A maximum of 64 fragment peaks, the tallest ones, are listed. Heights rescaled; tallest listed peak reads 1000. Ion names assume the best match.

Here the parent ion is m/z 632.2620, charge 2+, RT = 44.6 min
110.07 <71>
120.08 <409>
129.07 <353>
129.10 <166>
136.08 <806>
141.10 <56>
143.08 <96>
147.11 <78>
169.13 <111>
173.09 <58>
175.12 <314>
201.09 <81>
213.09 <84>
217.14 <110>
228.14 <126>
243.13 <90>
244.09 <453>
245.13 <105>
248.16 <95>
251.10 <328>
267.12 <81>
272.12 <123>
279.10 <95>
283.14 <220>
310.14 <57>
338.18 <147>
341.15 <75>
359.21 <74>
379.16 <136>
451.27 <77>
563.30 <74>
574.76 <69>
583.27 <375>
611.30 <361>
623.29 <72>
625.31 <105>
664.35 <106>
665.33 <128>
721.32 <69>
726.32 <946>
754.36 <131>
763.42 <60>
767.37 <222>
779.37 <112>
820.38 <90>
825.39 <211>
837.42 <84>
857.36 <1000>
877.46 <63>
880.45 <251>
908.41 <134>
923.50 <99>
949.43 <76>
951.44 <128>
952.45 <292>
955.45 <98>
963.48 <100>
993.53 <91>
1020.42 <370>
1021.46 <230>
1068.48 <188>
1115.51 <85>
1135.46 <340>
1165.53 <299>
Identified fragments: y1 175.12 | y2 338.18 | y3 451.27 | y4 611.30 | y5 726.32 | y6 857.36 | y7 1020.42 | y8 1135.46 | b2 129.07 | b3 244.09 | DY-CO internal 251.10 | DY internal 279.10 | immonium Y 136.08
Call: GADYMDC[Carbamidomethyl]LYR (prob. 99%)
Molecular formula: C53H78N14O18S2
Calculated monoisotopic mass: 1262.5060 Da
Precursor mass error: +2.7 ppm
Share of listed intensity explained: 46%
Cleavages seen: 8 of 9
Observed mass: 1262.509 Da
Order not shown by the fragments: G1-A2

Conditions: Sample origin: Mus musculus. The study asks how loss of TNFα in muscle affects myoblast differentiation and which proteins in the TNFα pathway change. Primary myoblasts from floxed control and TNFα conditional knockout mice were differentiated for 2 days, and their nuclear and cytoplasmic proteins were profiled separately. Sample details: material: primary myoblasts; genotype: floxed control (Tnf flox); time: 2 days differentiation; extract: cytoplasmic protein fraction. Protease used: trypsin. How were the spectra acquired? On Orbitrap Exploris 480, using HCD.